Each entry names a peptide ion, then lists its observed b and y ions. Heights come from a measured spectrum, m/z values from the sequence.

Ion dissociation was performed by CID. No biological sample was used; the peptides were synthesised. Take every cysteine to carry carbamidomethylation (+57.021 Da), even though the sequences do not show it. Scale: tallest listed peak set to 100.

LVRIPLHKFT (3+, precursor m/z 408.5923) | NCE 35
m/z 120.066 intensité 5 = y1
m/z 185.134 intensité 12 = b3^2+
m/z 198.118 intensité 1 = y3^2+
m/z 213.160 intensité 4 = b2
m/z 241.676 intensité 4 = b4^2+
m/z 266.648 intensité 42 = y4^2+
m/z 267.134 intensité 16 = y2
m/z 290.202 intensité 99 = b5^2+
m/z 346.745 intensité 23 = b6^2+
m/z 369.261 intensité 16 = b3
m/z 371.716 intensité 16 = y6^2+
m/z 395.229 intensité 19 = y3
m/z 415.274 intensité 8 = b7^2+
m/z 428.258 intensité 1 = y7^2+
m/z 479.321 intensité 50 = b8^2+
m/z 482.345 intensité 31 = b4
m/z 506.309 intensité 50 = y8^2+
m/z 532.288 intensité 73 = y4
m/z 552.856 intensité 100 = b9^2+
m/z 555.843 intensité 51 = y9^2+
m/z 579.398 intensité 4 = b5
m/z 645.372 intensité 8 = y5
m/z 692.482 intensité 28 = b6
m/z 742.425 intensité 5 = y6
m/z 829.541 intensité 4 = b7
m/z 855.509 intensité 1 = y7
m/z 957.636 intensité 1 = b8
m/z 1011.610 intensité 1 = y8

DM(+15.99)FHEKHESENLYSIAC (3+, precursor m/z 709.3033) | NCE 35
m/z 250.086 intensité 8 = y2
m/z 263.070 intensité 1 = b2
m/z 363.170 intensité 1 = y3
m/z 410.138 intensité 1 = b3
m/z 450.202 intensité 2 = y4
m/z 471.200 intensité 1 = b7^2+
m/z 535.722 intensité 1 = b8^2+
m/z 547.197 intensité 1 = b4
m/z 579.238 intensité 1 = b9^2+
m/z 613.265 intensité 2 = y5
m/z 643.759 intensité 3 = b10^2+
m/z 676.240 intensité 1 = b5
m/z 700.780 intensité 3 = b11^2+
m/z 725.835 intensité 1 = y12^2+
m/z 726.349 intensité 1 = y6
m/z 757.322 intensité 3 = b12^2+
m/z 790.357 intensité 1 = y13^2+
m/z 804.334 intensité 1 = b6
m/z 838.854 intensité 14 = b13^2+
m/z 858.886 intensité 1 = y14^2+
m/z 882.370 intensité 13 = b14^2+
m/z 932.420 intensité 1 = y15^2+
m/z 938.912 intensité 63 = b15^2+
m/z 941.393 intensité 1 = b7
m/z 969.435 intensité 1 = y8
m/z 974.431 intensité 100 = b16^2+
m/z 1005.938 intensité 1 = y16^2+
m/z 1056.467 intensité 1 = y9
m/z 1070.436 intensité 1 = b8
m/z 1157.468 intensité 1 = b9
m/z 1286.511 intensité 1 = b10
m/z 1322.568 intensité 1 = y11
m/z 1579.706 intensité 1 = y13

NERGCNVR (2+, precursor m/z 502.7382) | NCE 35
m/z 175.119 intensité 36 = y1
m/z 229.111 intensité 2 = b4^2+
m/z 244.093 intensité 10 = b2
m/z 274.187 intensité 12 = y2
m/z 303.145 intensité 3 = y5^2+
m/z 309.127 intensité 2 = b5^2+
m/z 366.148 intensité 9 = b6^2+
m/z 381.195 intensité 100 = y6^2+
m/z 388.230 intensité 15 = y3
m/z 400.194 intensité 22 = b3
m/z 415.682 intensité 14 = b7^2+
m/z 445.717 intensité 9 = y7^2+
m/z 457.215 intensité 37 = b4
m/z 548.261 intensité 10 = y4
m/z 605.282 intensité 77 = y5
m/z 617.246 intensité 10 = b5
m/z 731.289 intensité 28 = b6
m/z 761.384 intensité 5 = y6
m/z 830.357 intensité 48 = b7
m/z 890.426 intensité 1 = y7

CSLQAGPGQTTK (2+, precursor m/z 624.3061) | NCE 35
m/z 248.070 intensité 11 = b2
m/z 248.160 intensité 11 = y2
m/z 316.174 intensité 1 = y6^2+
m/z 349.208 intensité 15 = y3
m/z 361.154 intensité 24 = b3
m/z 380.203 intensité 3 = y8^2+
m/z 444.233 intensité 8 = y9^2+
m/z 477.267 intensité 3 = y4
m/z 489.213 intensité 29 = b4
m/z 500.775 intensité 15 = y10^2+
m/z 534.288 intensité 4 = y5
m/z 544.291 intensité 9 = y11^2+
m/z 560.250 intensité 42 = b5
m/z 617.271 intensité 8 = b6
m/z 631.341 intensité 21 = y6
m/z 688.362 intensité 100 = y7
m/z 714.324 intensité 16 = b7
m/z 759.400 intensité 73 = y8
m/z 771.345 intensité 4 = b8
m/z 887.458 intensité 31 = y9
m/z 899.404 intensité 16 = b9
m/z 1000.452 intensité 20 = b10
m/z 1000.542 intensité 20 = y10
m/z 1087.574 intensité 3 = y11
m/z 1101.499 intensité 10 = b11

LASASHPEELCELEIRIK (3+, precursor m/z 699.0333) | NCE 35
m/z 260.197 intensité 2 = y2
m/z 265.195 intensité 1 = y4^2+
m/z 272.160 intensité 2 = b3
m/z 284.148 intensité 1 = b6^2+
m/z 343.198 intensité 1 = b4
m/z 386.258 intensité 4 = y6^2+
m/z 397.196 intensité 1 = b8^2+
m/z 416.298 intensité 4 = y3
m/z 430.230 intensité 1 = b5
m/z 450.779 intensité 3 = y7^2+
m/z 461.717 intensité 1 = b9^2+
m/z 518.259 intensité 2 = b10^2+
m/z 529.382 intensité 11 = y4
m/z 530.795 intensité 7 = y8^2+
m/z 567.289 intensité 9 = b6
m/z 587.337 intensité 6 = y9^2+
m/z 598.274 intensité 3 = b11^2+
m/z 651.858 intensité 6 = y10^2+
m/z 658.425 intensité 16 = y5
m/z 662.796 intensité 10 = b12^2+
m/z 664.341 intensité 5 = b7
m/z 716.379 intensité 2 = y11^2+
m/z 719.338 intensité 2 = b13^2+
m/z 764.906 intensité 54 = y12^2+
m/z 771.509 intensité 10 = y6
m/z 783.859 intensité 2 = b14^2+
m/z 793.384 intensité 3 = b8
m/z 833.435 intensité 25 = y13^2+
m/z 840.401 intensité 2 = b15^2+
m/z 876.951 intensité 36 = y14^2+
m/z 900.551 intensité 7 = y7
m/z 912.470 intensité 21 = y15^2+
m/z 918.451 intensité 9 = b16^2+
m/z 922.427 intensité 6 = b9
m/z 955.986 intensité 100 = y16^2+
m/z 974.993 intensité 5 = b17^2+
m/z 991.504 intensité 16 = y17^2+
m/z 1035.510 intensité 5 = b10
m/z 1060.582 intensité 3 = y8
m/z 1173.666 intensité 1 = y9
m/z 1195.541 intensité 1 = b11
m/z 1302.709 intensité 1 = y10
m/z 1324.584 intensité 2 = b12
m/z 1431.751 intensité 1 = y11
m/z 1437.668 intensité 1 = b13
m/z 1528.804 intensité 2 = y12
m/z 1566.710 intensité 1 = b14